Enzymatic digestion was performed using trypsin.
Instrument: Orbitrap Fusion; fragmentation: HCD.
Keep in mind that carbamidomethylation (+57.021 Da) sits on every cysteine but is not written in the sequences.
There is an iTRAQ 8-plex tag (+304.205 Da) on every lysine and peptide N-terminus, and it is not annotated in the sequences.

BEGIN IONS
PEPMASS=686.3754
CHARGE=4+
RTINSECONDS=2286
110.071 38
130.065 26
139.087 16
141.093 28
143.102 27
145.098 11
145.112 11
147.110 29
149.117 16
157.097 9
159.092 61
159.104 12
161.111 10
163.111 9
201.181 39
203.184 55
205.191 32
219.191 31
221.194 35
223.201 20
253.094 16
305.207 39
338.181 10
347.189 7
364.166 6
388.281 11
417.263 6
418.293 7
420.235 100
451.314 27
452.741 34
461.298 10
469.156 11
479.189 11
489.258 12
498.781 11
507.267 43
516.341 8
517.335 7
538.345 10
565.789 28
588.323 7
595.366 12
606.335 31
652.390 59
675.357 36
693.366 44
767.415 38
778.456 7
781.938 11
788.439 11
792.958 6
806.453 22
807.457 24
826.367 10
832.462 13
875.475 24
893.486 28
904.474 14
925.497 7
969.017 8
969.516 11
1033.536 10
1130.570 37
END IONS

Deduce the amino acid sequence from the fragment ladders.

The precursor's neutral mass is 2741.472 Da, given m/z 686.3754 and charge 4+.

Reading the y ions from the C-terminus, with water plus a proton (19.018) as the start:
y1 451.314: +432.296 = K(+304.21)
y2 538.345: +87.031 = S
y3 595.366: +57.021 = G
y4 652.390: +57.024 = G
y5 767.415: +115.025 = D
y6 904.474: +137.059 = H
y8 1130.570: +226.096 = possibly E + P
Between the last y ion and the whole peptide (MH+): 1611.91 = an unread stretch

b series, N-terminal residue first, counted from a proton (1.007):
b1 420.235: +419.228 = tentatively D, after taking off the terminal +304.21
b2 507.267: +87.032 = S
b3 606.335: +99.068 = V
b4 693.366: +87.031 = S
b5 806.453: +113.087 = L/I
b6 893.486: +87.033 = S

From b 893.486, y 1130.570 and the neutral mass: 719.43 = an unread stretch

Together the steps give (419.228 Da)SVSLS(719.43 Da)(226.096 Da)HDGGSK, with each open stretch written as its mass. Read L as L or I.

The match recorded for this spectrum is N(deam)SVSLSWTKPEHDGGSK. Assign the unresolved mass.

419.228 Da is (itraq8)-N(deam), whose residues add up to 419.232.
719.43 Da is WTK(itraq8), whose residues add up to 719.427.
226.096 Da is PE, whose residues add up to 226.095.
Peptide mass: 2741.475 Da (calculated).

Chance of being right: 0.99
Annotation: y1 (451.314) | y2 (538.345) | y3 (595.366) | y4 (652.390) | y5 (767.415) | y6 (904.474) | y6++ (452.741) | y8 (1130.570) | y8++ (565.789) | y9++ (781.938) | y10++ (832.462) | y11++ (925.497) | y12++ (969.017) | b1 (420.235) | b2 (507.267) | b3 (606.335) | b4 (693.366) | b5 (806.453) | b6 (893.486) | b2-H2O (489.258) | b3-H2O (588.323) | b4-H2O (675.357) | b5-H2O (788.439) | b6-H2O (875.475) | a5 (778.456) | int. HD (253.094) | int. PEHD (479.189) | int. SWTK (807.457) | immonium H (110.071) | immonium W (159.092) | y12++ 13C (969.516)